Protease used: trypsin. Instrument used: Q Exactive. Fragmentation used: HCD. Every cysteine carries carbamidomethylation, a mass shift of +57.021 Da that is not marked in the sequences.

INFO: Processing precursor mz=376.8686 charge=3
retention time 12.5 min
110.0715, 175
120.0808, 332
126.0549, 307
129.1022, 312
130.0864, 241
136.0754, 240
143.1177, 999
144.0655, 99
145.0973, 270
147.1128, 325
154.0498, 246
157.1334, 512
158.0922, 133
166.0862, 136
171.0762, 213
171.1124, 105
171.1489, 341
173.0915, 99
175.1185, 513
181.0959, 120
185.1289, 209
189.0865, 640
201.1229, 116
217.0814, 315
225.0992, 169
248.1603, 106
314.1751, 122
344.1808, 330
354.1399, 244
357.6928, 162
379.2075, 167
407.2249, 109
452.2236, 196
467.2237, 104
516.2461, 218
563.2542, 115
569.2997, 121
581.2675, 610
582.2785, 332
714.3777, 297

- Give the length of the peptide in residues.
  Its length is 10 residues.

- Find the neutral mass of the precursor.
  That works out to 1127.584 Da: (m/z − 1.00728) × 3.

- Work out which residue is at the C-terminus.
  Lysine, i.e. K.

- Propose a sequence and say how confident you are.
  SEVVSHELTK
Posterior probability: 99%

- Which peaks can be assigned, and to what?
  110.0715 Imm-H | 129.1022 y1-H2O | 130.0864 y1-NH3 | 147.1128 y1 | 189.0865 a2 | 217.0814 b2 | 248.1603 y2 | 314.1751 y5++ | 344.1808 internal-ELT | 354.1399 internal-SHE | 357.6928 y6++ | 407.2249 y7++ | 467.2237 internal-SHEL | 714.3777 y6

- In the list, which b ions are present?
  b2.